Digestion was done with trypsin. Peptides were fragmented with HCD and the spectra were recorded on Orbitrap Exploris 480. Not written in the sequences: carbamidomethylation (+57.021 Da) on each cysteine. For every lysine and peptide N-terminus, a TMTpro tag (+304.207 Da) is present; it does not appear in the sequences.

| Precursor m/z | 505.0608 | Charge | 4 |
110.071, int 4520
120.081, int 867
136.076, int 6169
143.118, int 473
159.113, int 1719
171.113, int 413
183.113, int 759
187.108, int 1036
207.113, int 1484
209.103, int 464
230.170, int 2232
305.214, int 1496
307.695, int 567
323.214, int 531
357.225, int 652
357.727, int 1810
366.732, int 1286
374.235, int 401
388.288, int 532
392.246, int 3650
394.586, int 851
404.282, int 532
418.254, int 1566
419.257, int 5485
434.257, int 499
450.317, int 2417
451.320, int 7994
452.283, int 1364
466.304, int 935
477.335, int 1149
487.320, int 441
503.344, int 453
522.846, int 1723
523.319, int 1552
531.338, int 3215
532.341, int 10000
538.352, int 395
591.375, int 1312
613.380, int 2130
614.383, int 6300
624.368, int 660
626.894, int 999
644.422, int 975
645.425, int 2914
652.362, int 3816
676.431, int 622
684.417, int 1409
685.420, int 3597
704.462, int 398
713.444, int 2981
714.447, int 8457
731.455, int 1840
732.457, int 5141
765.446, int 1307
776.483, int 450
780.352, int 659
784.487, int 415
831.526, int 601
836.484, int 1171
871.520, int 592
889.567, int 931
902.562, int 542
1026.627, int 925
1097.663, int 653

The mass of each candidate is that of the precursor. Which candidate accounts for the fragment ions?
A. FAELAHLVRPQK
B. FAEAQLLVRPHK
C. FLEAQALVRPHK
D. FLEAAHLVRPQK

The answer is A.

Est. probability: 99%
Labelled peaks: 110.071 immonium H | 120.081 immonium F | 305.214 whole tag | 394.586 y7³⁺ | 451.320 y1 | 452.283 b1 | 466.304 y5²⁺ | 522.846 y6²⁺ | 523.319 b2 | 591.375 y7²⁺ | 624.368 a3 | 626.894 y8²⁺ | 652.362 b3 | 676.431 y3 | 765.446 b4 | 836.484 b5